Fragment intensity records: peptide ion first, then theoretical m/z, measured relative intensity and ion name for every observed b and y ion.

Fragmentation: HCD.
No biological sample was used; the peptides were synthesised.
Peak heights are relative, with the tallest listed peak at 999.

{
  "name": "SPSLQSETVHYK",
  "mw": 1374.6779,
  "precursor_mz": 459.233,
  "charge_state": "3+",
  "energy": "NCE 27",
  "productMz": [147.1128, 185.0921, 224.1212, 272.1241, 273.6554, 310.1761, 324.1792, 385.2082, 388.7005, 432.2165, 447.2350, 496.2458, 513.2667, 533.7618, 546.3035, 552.7878, 596.3038, 600.2988, 615.2935, 644.8303, 647.3511, 729.3414, 776.3937, 830.3890, 863.4258, 929.4575, 991.4843, 1104.5684, 1191.6005],
  "height": [178, 997, 122, 207, 82, 523, 240, 171, 40, 243, 928, 416, 297, 44, 410, 256, 911, 121, 22, 479, 999, 63, 261, 32, 766, 9, 237, 21, 17],
  "ann": ["y1", "b2", "y3(2+)", "b3", "y4(2+)", "y2", "y5(2+)", "b4", "y6(2+)", "y7(2+)", "y3", "y8(2+)", "b5", "b10(2+)", "y4", "y9(2+)", "y10(2+)", "b6", "b11(2+)", "y11(2+)", "y5", "b7", "y6", "b8", "y7", "b9", "y8", "y9", "y10"]
}

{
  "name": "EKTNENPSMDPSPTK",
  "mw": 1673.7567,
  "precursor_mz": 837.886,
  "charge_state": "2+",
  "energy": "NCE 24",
  "productMz": [147.1128, 258.1448, 345.2133, 359.1925, 432.2453, 473.2354, 529.2980, 602.2780, 644.3250, 709.3168, 716.3210, 764.8328, 773.3643, 775.3655, 813.3737, 862.3975, 900.4058, 959.4503, 1031.4463, 1073.4932, 1146.4731, 1202.5358, 1316.5787, 1330.5580, 1417.6263, 1528.6584],
  "height": [14, 32, 100, 37, 14, 18, 999, 70, 71, 21, 109, 13, 56, 19, 12, 28, 5, 307, 28, 132, 631, 32, 42, 27, 84, 4],
  "ann": ["y1", "b2", "y3", "b3", "y4", "b4", "y5", "b5", "y6", "y13(2+)", "b6", "b14(2+)", "y14(2+)", "y7", "b7", "y8", "b8", "y9", "b9", "y10", "b10", "y11", "y12", "b12", "y13", "b14"]
}

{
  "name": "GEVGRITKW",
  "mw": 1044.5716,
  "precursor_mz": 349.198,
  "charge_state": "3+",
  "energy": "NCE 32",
  "productMz": [187.0713, 205.0972, 333.1921, 352.2161, 380.7269, 421.2481, 430.2610, 434.2398, 499.2623, 760.4464],
  "height": [714, 999, 230, 44, 715, 100, 428, 93, 42, 389],
  "ann": ["b2", "y1", "y2", "y5(2+)", "y6(2+)", "b8(2+)", "y7(2+)", "y3", "b5", "y6"]
}

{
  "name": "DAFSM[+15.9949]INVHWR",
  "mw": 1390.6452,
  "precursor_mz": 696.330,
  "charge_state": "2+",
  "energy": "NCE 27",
  "productMz": [175.1190, 187.0713, 334.1397, 361.1983, 412.7299, 421.1718, 486.2476, 498.2572, 529.7637, 568.2072, 597.3256, 603.2979, 638.8164, 681.2913, 711.3685, 795.3342, 824.4526, 894.4026, 971.4880, 1031.4615, 1058.5200, 1205.5884, 1217.5408],
  "height": [238, 196, 241, 612, 26, 124, 179, 836, 737, 154, 267, 999, 308, 84, 841, 81, 690, 156, 279, 255, 764, 88, 77],
  "ann": ["y1", "b2", "b3", "y2", "y6(2+)", "b4", "y7(2+)", "y3", "y8(2+)", "b5", "y4", "y9(2+)", "y10(2+)", "b6", "y5", "b7", "y6", "b8", "y7", "b9", "y8", "y9", "b10"]
}